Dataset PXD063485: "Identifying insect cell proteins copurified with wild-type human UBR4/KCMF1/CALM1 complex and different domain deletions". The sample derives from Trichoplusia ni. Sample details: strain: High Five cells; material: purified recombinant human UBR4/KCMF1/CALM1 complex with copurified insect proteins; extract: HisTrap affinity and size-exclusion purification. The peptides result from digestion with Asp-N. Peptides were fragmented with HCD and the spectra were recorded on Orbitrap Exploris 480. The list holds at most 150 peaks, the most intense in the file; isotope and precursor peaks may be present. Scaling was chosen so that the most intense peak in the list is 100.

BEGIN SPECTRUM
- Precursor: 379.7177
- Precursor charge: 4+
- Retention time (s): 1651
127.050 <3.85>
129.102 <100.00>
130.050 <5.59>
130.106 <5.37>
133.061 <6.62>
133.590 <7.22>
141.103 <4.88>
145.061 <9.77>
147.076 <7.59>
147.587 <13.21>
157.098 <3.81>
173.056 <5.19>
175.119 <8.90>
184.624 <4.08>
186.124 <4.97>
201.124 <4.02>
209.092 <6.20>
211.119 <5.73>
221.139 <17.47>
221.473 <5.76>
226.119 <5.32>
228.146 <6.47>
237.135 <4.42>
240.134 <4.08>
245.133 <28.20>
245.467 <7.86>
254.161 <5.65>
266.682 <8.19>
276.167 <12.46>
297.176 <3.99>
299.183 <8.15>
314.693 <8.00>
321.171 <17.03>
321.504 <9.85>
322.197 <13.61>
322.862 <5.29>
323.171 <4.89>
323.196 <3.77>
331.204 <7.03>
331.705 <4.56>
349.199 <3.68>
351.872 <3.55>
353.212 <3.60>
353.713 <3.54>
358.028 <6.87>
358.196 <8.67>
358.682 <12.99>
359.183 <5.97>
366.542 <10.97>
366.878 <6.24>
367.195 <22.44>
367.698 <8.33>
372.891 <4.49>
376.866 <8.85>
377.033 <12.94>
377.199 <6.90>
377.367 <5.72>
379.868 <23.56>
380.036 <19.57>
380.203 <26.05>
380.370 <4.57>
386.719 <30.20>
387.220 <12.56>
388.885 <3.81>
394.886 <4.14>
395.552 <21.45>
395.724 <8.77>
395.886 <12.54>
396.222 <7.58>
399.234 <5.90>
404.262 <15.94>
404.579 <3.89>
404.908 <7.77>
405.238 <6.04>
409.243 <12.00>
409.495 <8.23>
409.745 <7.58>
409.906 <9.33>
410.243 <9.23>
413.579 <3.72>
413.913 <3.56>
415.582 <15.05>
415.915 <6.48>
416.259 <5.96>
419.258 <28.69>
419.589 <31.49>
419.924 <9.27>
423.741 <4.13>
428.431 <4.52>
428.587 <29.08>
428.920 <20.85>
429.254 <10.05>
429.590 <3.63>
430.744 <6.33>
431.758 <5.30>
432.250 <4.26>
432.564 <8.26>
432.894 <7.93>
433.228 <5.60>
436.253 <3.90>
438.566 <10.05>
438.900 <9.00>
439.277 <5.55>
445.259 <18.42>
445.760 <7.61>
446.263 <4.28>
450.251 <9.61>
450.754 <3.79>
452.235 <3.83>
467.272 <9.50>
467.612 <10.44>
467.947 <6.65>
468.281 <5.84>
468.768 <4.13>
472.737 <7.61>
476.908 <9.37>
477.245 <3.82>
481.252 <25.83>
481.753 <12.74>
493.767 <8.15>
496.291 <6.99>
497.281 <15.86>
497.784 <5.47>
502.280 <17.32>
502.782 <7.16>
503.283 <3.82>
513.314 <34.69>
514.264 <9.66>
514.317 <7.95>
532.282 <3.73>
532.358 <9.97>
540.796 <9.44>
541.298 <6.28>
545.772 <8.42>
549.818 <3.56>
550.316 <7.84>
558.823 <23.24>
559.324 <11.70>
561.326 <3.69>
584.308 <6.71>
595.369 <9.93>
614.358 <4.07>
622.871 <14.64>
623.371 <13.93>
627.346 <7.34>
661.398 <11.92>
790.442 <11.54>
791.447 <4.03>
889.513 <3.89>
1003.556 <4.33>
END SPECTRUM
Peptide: DGVKLNVEEKKTR
Assignment confidence: 0.99
Modifications: none
Calculated monoisotopic mass: 1514.8417 Da
Error: +0.0 ppm
Taxon: Trichoplusia ni
Precursor neutral mass: 1514.842 Da
Peptide ends: one end was not made by the enzyme
Residues the ladder does not order: none
Annotated peaks:
145.061: a2
173.056: b2
175.119: y1
221.139: y5^3
221.473: y5^3 13C
266.682: y4^2
276.167: y2
297.176: y7^3
322.197: y5-H2O^2
331.204: y5^2
331.705: y5^2 13C
386.719: y6-H2O^2
387.220: y6-H2O^2 13C
395.724: y6^2
396.222: y6^2 13C
404.262: y3
415.582: y10^3
415.915: y10^3 13C
436.253: y7-H2O^2
445.259: y7^2
445.760: y7^2 13C
446.263: y7^2 13C2
467.612: y12^3
467.947: y12^3 13C
468.281: y12^3 13C2
493.767: y8-NH3^2
502.280: y8^2
502.782: y8^2 13C
503.283: y8^2 13C2
532.358: y4
549.818: y9-H2O^2
558.823: y9^2
559.324: y9^2 13C
614.358: y10-NH3^2
622.871: y10^2
623.371: y10^2 13C
627.346: b6
661.398: y5
790.442: y6
791.447: y6 13C
889.513: y7
1003.556: y8